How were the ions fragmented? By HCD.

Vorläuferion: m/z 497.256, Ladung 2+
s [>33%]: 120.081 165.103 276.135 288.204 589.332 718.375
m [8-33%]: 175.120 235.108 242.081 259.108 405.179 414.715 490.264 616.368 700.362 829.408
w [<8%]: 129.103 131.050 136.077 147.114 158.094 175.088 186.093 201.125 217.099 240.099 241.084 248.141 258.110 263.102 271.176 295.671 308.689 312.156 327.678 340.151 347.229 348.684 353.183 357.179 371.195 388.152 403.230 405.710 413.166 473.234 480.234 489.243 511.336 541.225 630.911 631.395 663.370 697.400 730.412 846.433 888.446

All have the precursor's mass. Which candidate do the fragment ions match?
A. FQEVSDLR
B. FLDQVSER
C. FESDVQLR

The answer is A. How many b and y ions does each candidate match? 9 for A, 3 for B and 3 for C.

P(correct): 0.99
What each peak is: 120.081 = imm F | 158.094 = y1-NH3 | 175.120 = y1 | 240.099 = internal-QE-H2O | 248.141 = a2 | 258.110 = internal-QE | 259.108 = b2-NH3 | 271.176 = y2-NH3 | 276.135 = b2 | 288.204 = y2 | 357.179 = internal-QEV | 388.152 = b3-NH3 | 403.230 = y3 | 405.179 = b3 | 414.715 = y7-H2O++ | 473.234 = y4-NH3 | 490.264 = y4 | 589.332 = y5 | 700.362 = y6-H2O | 718.375 = y6 | 829.408 = y7-NH3 | 846.433 = y7